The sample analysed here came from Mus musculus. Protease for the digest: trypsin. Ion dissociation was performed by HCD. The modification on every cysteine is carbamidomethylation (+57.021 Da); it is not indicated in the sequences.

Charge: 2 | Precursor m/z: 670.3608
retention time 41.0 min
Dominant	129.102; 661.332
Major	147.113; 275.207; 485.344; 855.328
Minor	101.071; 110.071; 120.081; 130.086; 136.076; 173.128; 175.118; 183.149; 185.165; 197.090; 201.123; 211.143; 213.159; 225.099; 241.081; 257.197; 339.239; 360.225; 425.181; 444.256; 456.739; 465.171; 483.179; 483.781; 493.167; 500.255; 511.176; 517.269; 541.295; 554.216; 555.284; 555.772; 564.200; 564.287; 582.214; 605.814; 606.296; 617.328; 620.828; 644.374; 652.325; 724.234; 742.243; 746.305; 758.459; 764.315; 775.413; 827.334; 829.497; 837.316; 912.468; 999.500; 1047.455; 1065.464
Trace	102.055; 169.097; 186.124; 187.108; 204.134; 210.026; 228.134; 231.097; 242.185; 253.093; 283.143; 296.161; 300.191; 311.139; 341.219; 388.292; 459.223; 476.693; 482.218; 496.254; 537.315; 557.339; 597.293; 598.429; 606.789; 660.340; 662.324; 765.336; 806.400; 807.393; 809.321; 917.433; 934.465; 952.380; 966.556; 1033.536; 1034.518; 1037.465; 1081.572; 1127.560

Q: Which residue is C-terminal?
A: Arginine, symbol R.

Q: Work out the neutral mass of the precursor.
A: It is 1338.707 Da, since (m/z − 1.00728) × 2 gives that value.

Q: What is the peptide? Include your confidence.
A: VLQSHMSLPATR 99%

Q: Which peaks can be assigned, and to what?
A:
y1 175.118
y4 444.256
y5 557.339
y6 644.374
y7 775.413
y8 912.468
y8^2 456.739
y9 999.500
y9^2 500.255
y10 1127.560
y10^2 564.287
y11^2 620.828
b2 213.159
b3 341.219
y10-H2O^2 555.284
y10-NH3^2 555.772
a2 185.165
immonium Q 101.071
immonium H 110.071